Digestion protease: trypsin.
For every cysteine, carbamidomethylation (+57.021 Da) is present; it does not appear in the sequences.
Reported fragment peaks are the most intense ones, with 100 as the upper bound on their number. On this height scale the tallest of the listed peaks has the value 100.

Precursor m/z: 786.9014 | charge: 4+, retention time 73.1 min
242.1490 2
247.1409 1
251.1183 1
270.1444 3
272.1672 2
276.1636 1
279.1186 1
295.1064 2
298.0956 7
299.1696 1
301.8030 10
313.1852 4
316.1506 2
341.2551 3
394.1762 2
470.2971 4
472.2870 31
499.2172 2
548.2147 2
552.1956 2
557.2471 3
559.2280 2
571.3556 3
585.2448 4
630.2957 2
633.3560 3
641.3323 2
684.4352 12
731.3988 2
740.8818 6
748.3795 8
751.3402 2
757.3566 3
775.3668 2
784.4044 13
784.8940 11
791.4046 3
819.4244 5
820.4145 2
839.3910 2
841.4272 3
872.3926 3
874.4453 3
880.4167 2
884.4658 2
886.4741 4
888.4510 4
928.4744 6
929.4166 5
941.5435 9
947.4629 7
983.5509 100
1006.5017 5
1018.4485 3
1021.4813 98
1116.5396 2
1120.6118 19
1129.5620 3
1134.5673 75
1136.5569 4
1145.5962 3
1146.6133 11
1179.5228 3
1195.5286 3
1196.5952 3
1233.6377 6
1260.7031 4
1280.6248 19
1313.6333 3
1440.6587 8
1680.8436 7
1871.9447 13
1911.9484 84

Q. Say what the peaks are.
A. y(2) +TR 276.1636 | y(4) +PV 472.2870 | y(5) +V 571.3556 | y(6) +I 684.4352 | y(9) +PSD 983.5509 | y(10) +H 1120.6118 | y(11) +C 1280.6248 | y(13)²⁺ +SI 740.8818 | y(14)²⁺ +S 784.4044 | y(16)²⁺ +SL 884.4658 | y(18) +GS 1911.9484 | b(3) +KVL 341.2551 | b(4) +E 470.2971 | b(5) +Y 633.3560 | b(6) +D 748.3795 | b(7) +A 819.4244 | b(9) +SD 1021.4813 | b(10) +L 1134.5673 | b(11) +V 1233.6377 | y(18)-H2O²⁺ 947.4629 | b(8)-H2O 888.4510 | b(10)-H2O 1116.5396 | int. CH 298.0956 | int. SDL 316.1506

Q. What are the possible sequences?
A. KVLEYDASDLVGSSLSSICHPSDIVPVTR
Estimated confidence: confident, 99%

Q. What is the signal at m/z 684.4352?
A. The signal at m/z 684.4352 is annotated y(6): the last 6 residues (IVPVTR), charge 1+.

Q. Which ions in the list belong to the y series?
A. y2, y4, y5, y6, y9, y10, y11, y13, y14, y16 and y18.